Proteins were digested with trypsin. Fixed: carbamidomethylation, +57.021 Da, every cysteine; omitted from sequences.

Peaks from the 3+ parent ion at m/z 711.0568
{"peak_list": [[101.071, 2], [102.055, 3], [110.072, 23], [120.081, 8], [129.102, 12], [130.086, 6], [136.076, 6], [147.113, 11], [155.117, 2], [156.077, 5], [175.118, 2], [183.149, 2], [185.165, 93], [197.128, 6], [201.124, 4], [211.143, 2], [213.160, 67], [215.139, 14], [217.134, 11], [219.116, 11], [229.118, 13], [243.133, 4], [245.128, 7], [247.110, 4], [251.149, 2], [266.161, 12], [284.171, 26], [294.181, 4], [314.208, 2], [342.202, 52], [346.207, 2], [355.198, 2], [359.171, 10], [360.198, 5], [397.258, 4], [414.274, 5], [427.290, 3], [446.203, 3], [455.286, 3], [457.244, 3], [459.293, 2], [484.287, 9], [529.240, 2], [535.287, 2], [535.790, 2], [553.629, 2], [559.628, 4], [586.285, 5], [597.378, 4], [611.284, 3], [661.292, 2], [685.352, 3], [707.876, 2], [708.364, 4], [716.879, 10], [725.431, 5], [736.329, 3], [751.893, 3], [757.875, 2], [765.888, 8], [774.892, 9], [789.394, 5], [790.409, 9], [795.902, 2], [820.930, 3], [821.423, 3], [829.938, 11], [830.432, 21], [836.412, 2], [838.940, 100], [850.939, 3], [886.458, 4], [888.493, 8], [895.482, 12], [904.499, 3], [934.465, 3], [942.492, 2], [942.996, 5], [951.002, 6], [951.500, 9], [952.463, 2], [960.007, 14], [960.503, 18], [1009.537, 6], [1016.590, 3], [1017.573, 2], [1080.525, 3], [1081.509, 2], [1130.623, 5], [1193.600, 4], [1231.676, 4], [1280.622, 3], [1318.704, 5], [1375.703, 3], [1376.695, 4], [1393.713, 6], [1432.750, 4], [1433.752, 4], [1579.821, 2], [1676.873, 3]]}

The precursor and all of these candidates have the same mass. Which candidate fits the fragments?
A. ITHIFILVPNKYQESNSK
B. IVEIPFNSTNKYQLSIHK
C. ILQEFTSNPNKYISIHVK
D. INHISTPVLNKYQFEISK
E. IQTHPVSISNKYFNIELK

Candidate B.

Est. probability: 99%
Peak identities: imm Q at 101.071, imm E at 102.055, imm H at 110.072, imm F at 120.081, y1-H2O at 129.102, y1-NH3 at 130.086, imm Y at 136.076, y1 at 147.113, int IP-CO at 183.149, a2 at 185.165, int LS at 201.124, int IP at 211.143, b2 at 213.160, int EI-CO at 215.139, int PF-CO at 217.134, int VE at 229.118, int EI at 243.133, int PF at 245.128, int IH at 251.149, y2-H2O at 266.161, y2 at 284.171, a3 at 314.208, b3 at 342.202, int PFN at 359.171, y3 at 397.258, a4 at 427.290, int PFNS at 446.203, b4 at 455.286, y4 at 484.287, int PFNSTN at 661.292, y12-H2O^2 at 707.876, y12-NH3^2 at 708.364, y12^2 at 716.879, y6 at 725.431, y13^2 at 790.409, y14-H2O^2 at 829.938, y14-NH3^2 at 830.432, y14^2 at 838.940, y7 at 888.493, y15^2 at 895.482, y16-H2O^2 at 951.002, y16-H2O^2 isotope at 951.500, y16^2 at 960.007, y16^2 isotope at 960.503, y17^2 at 1009.537, y8 at 1016.590, y9 at 1130.623, y10 at 1231.676, y11 at 1318.704, y12 at 1432.750, y12 isotope at 1433.752, y13 at 1579.821, y14 at 1676.873